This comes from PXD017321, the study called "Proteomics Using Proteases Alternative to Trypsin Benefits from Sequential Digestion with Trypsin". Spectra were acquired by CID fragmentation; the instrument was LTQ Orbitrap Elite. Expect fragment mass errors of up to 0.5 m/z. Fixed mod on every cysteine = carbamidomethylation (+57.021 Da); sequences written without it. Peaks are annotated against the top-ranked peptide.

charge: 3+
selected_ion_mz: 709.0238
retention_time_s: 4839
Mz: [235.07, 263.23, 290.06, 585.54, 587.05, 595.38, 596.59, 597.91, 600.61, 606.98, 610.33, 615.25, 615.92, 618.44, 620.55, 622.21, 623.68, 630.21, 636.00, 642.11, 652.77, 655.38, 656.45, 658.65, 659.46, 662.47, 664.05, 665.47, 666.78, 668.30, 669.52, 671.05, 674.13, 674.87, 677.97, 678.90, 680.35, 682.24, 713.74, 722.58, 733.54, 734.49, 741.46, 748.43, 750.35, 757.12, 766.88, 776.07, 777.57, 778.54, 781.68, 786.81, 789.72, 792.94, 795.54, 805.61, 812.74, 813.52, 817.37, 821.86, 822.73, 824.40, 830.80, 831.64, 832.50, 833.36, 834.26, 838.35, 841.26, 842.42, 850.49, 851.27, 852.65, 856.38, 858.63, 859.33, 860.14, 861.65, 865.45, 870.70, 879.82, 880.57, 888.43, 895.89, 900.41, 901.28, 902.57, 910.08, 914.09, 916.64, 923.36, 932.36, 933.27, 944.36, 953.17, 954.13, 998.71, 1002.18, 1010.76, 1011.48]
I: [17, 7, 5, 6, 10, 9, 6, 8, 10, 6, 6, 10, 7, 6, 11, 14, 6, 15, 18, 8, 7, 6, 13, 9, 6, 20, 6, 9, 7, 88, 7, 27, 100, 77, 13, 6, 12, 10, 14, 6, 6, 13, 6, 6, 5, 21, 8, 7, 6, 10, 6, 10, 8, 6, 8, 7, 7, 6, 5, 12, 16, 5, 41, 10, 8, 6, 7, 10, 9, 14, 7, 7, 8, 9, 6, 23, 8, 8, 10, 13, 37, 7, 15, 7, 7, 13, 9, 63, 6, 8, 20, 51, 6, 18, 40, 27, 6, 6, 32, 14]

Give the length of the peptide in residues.
The peptide is 19 residues long.

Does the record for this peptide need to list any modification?
None.

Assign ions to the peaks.
y14(2+) (722.58); y15(2+) (786.81); y17(2+) (932.36); b2 (263.23); b6 (795.54); b11(2+) (677.97); b13(2+) (757.12); b14(2+) (830.80); b15(2+) (859.33); b17(2+) (953.17); b18(2+) (1010.76); b18(3+) (674.13); y3-H2O (290.06); a2 (235.07); b5 or y7-H2O (682.24)

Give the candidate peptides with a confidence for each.
DFYQKLGFKKVASFGTSDS [high, 99%]

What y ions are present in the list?
y14, y15 and y17.

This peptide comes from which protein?
ATP-dependent 6-phosphofructokinase (pfk1, O42938), residues 27 to 45.

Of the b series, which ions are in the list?
b2, b6, b11, b13, b14, b15, b17 and b18.